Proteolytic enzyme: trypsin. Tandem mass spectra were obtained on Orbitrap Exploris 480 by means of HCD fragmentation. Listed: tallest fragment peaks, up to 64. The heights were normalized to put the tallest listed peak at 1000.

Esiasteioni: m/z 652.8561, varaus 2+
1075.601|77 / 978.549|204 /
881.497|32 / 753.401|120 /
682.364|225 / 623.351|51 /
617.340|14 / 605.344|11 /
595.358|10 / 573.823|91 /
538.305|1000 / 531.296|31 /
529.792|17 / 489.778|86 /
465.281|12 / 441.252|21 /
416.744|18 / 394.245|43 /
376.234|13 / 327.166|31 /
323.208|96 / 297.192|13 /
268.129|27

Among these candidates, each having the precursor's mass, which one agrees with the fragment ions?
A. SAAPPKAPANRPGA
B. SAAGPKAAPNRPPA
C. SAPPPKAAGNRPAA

Answer: A

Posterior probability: 99%
Annotated peaks:
m/z 297.192: internal-PKA
m/z 323.208: internal-PPK
m/z 327.166: b4
m/z 394.245: internal-APPK
m/z 441.252: y9²⁺
m/z 465.281: internal-PKAPA
m/z 489.778: y10²⁺
m/z 529.792: y11-NH3²⁺
m/z 531.296: b11²⁺
m/z 538.305: y11²⁺
m/z 573.823: y12²⁺
m/z 595.358: a7
m/z 605.344: b7-H2O
m/z 623.351: b7
m/z 682.364: y7
m/z 753.401: y8
m/z 881.497: y9
m/z 978.549: y10
m/z 1075.601: y11